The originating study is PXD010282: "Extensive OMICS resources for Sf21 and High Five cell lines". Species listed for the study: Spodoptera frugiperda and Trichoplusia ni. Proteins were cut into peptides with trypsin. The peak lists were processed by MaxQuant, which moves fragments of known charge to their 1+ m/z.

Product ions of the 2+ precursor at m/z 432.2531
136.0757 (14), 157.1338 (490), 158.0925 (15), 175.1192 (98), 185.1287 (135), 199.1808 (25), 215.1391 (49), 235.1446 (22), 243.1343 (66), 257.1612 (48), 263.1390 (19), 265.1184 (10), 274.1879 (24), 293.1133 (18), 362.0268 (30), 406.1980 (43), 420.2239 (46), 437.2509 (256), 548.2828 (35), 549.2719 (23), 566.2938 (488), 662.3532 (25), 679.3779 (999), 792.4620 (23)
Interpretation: AIIEYVR
Confidence: secure, 99%
Could also be: none found
Modified residues: none | Chemical formula: C40H66N10O11 | Mass error: +0.5 ppm | Share of listed intensity explained: 98% | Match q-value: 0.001 | Stretches of unproven order: none
Labelled peaks: y1 175.12, y2 274.19, y3 437.25, y4 566.29, y5 679.38, y6 792.46, b2 185.13, y1-NH3 158.09, y2-NH3 257.16, y3-NH3 420.22, y4-H2O 548.28, y4-NH3 549.27, y5-NH3 662.35, a2 157.13, int(IE-CO) 215.14, int(YV-CO) 235.14, int(IE) 243.13, int(YV) 263.14, int(EY-CO) 265.12, int(EY) 293.11, int(IEY) 406.20, Y immonium 136.08